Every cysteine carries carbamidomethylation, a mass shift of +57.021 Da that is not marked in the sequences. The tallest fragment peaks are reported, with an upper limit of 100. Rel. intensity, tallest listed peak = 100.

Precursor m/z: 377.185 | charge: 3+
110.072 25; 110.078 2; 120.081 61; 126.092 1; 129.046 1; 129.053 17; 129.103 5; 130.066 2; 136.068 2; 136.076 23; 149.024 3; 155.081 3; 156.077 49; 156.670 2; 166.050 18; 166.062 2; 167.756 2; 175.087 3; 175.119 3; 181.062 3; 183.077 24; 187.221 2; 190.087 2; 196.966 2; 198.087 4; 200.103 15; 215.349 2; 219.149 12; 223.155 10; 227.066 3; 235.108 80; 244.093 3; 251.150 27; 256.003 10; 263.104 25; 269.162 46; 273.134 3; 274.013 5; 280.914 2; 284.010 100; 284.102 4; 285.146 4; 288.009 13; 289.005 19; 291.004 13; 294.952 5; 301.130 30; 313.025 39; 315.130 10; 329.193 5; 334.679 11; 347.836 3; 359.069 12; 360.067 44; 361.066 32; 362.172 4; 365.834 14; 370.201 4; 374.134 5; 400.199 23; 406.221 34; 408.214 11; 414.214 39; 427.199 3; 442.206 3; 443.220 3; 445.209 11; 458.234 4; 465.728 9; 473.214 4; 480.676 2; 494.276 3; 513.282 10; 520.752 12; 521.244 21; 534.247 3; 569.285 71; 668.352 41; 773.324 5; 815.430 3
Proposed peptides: {"AQDFVYHLH": "near certain, 99%"}
Modified residues: none
Formula: C53H72N14O14
Explained intensity: 48%
Precursor neutral mass: 1128.533 Da
Matched peaks: y1 156.077, y2 269.162, y3 406.221, y4 569.285, y4++ 285.146, y5 668.352, y5++ 334.679, y6++ 408.214, y7++ 465.728, b2 200.103, b3 315.130, y2-H2O 251.150, y8-H2O++ 520.752, y8-NH3++ 521.244, b2-NH3 183.077, internal DFV 362.172, internal VYH 400.199, internal YHL 414.214, internal VYHL 513.282, imm(H) 110.072, imm(F) 120.081, imm(Y) 136.076

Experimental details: This one is from Homo sapiens. The experiment used HCD for fragmentation.